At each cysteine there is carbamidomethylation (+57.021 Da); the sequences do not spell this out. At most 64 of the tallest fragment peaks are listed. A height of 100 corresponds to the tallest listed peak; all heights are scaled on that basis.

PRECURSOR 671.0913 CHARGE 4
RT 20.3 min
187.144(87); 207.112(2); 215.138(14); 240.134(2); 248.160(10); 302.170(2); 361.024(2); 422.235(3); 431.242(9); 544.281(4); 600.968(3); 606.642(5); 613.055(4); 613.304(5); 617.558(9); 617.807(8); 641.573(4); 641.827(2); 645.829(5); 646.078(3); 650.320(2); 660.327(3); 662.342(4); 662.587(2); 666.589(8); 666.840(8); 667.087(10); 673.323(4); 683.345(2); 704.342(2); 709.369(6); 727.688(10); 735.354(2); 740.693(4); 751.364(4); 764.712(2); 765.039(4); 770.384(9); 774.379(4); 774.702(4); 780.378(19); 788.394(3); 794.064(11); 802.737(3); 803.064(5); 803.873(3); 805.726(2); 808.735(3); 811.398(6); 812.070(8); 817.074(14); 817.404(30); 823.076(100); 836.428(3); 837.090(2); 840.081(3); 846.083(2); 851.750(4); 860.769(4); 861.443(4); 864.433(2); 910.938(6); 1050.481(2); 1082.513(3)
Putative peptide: TISAKYAEERDRAEAEAREKETK - confident, 99%
PTMs: none | Formula: C111H185N35O42 | Calculated mass: 2680.3416 Da | Precursor error: -2.1 ppm | Protein: Myosin-9 (MYH9, P35579) | Taxon: Homo sapiens
Assignments:
187.144,a2
215.138,b2
248.160,y2
302.170,b3
422.235,y7-H2O(2+)
431.242,y7(2+)
606.642,y15(3+)
617.558,y21(4+)
617.807,y21(4+) M+1
645.829,y22(4+)
646.078,y22(4+) M+1
666.589,parent-H2O(4+)
666.840,parent-NH3(4+)
667.087,parent-NH3(4+) M+1
683.345,b18(3+)
709.369,y12(2+)
727.688,y18(3+)
770.384,y19(3+)
794.064,y20(3+)
812.070,b21(3+)
823.076,y21(3+)
836.428,y14-NH3(2+)
860.769,y22(3+)
910.938,b16(2+)
1082.513,y18-NH3(2+)

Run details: Sample organism: Homo sapiens. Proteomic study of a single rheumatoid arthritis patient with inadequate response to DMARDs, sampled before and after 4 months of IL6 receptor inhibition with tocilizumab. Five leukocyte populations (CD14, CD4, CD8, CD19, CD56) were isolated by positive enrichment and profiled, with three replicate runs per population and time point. The sample: clinical group: rheumatoid arthritis; material: CD14+ monocytes; method: LC-MS/MS Q Exactive. Cleaved with trypsin. MS/MS fragmentation: HCD.